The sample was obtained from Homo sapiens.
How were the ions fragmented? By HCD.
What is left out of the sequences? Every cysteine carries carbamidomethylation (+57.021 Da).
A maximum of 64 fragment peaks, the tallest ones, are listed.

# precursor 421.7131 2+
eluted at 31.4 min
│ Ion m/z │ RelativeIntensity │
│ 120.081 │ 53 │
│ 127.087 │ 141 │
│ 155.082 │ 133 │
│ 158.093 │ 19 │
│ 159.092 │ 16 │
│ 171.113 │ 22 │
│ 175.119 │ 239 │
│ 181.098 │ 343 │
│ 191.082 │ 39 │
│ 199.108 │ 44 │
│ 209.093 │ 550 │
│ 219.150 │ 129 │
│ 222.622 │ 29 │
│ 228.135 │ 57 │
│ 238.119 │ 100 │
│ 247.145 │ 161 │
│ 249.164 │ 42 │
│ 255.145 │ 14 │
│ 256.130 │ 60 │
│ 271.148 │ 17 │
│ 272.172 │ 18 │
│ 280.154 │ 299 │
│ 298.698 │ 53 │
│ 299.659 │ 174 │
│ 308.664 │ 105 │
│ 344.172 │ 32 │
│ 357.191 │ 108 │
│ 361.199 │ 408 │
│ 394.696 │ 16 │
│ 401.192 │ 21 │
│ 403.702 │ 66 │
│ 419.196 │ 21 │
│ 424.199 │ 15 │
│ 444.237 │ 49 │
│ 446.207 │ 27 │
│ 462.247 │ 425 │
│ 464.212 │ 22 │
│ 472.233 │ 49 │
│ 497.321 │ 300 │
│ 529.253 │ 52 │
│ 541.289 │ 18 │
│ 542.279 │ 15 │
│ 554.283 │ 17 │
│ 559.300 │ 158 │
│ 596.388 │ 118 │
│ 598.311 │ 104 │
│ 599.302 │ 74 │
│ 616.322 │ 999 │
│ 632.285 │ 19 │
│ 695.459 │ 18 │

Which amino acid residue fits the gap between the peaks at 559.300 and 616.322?
The peaks are 57.022 apart, matching glycine (G) with residue mass 57.021.

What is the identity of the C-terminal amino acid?
R (arginine).

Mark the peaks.
175.12 is y1+, 361.20 is y2+, 462.25 is y3+, 559.30 is y4+, 280.15 is y4++, 616.32 is y5+, 308.66 is y5++, 357.19 is y6++, 158.09 is y1-NH3+, 344.17 is y2-NH3+, 444.24 is y3-H2O+, 541.29 is y4-H2O+, 542.28 is y4-NH3+, 271.15 is y4-H2O++, 598.31 is y5-H2O+, 299.66 is y5-H2O++, 209.09 is b2-H2O+, 464.21 is b5-H2O+, 199.11 is a2+, 256.13 is a3+, 127.09 is internal-PG-CO, 155.08 is internal-PG, 159.09 is imm W

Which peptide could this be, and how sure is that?
EPGPTWR
Probability correct: 99%

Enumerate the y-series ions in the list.
y1, y2, y3, y4, y5 and y6.

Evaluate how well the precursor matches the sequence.
That is an error of +4.0 ppm, since the calculated m/z is 421.7114.

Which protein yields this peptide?
Transmembrane protein 184B (TMEM184B, Q9Y519), residues 371 to 377.